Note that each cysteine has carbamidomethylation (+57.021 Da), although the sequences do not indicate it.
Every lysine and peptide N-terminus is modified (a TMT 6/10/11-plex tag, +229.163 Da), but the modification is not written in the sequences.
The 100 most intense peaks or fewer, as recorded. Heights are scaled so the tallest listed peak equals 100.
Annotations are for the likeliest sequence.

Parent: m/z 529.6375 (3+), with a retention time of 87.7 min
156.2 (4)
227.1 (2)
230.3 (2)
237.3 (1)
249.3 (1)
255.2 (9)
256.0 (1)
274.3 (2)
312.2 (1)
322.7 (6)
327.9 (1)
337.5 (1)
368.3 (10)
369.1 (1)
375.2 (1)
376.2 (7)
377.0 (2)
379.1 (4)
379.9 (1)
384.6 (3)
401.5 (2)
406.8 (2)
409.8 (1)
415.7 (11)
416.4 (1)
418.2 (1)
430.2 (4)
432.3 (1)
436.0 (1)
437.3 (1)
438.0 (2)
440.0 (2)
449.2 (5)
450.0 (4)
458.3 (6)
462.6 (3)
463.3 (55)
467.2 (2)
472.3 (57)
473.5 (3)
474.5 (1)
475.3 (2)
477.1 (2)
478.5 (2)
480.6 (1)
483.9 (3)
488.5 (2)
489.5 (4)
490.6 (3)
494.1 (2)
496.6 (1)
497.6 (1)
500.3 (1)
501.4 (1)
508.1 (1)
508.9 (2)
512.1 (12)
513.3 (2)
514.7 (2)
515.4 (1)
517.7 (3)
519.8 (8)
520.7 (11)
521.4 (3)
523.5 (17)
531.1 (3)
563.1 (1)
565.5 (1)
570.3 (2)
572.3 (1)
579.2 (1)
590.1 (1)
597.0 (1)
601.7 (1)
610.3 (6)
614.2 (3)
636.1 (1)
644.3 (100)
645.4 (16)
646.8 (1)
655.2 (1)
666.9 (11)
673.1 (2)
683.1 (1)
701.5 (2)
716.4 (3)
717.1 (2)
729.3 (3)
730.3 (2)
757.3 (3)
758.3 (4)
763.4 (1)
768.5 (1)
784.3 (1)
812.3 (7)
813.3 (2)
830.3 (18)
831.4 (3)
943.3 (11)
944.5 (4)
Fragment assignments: 644.3 = y5+ | 472.3 = b7++ | 463.3 = b7-H2O++ | 830.3 = b6+ | 523.5 = p-H2O+++ | 645.4 = y5+ iso1 | 666.9 = b10++ | 943.3 = b7+ | 415.7 = b6++ | 368.3 = y3+ | 255.2 = y2+ | 610.3 = b9++ | 156.2 = y1+ | 379.1 = y6++ | 716.4 = b11++ | 614.2 = b4+ | 757.3 = y6+ | 831.4 = b6+ iso1 | 729.3 = b5+ | 369.1 = y3+ iso1
Peptide: VDIGDTIIYLVH - 99%
PTMs: only the fixed ones | Molecular formula: C71[13C]4H120N15[15N]O21 | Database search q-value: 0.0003 | From protein: Leucine--tRNA ligase, cytoplasmic (LARS1, Q9P2J5) | Neutral mass: 1585.891 Da | Order not shown by the fragments: V1-G4, I8-Y9

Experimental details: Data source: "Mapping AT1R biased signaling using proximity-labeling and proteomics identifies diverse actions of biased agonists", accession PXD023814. Sample: Homo sapiens. Sample details: material: cells (streptavidin-enriched proximity-labeled proteins); genotype: doxycycline-inducible AT1R-APEX overexpression; extract: biotin-streptavidin enrichment; method: TMT multiplexed labeling, Orbitrap. Enzyme: trypsin. The fragmentation method was CID. Fragment tolerance: 0.5 m/z.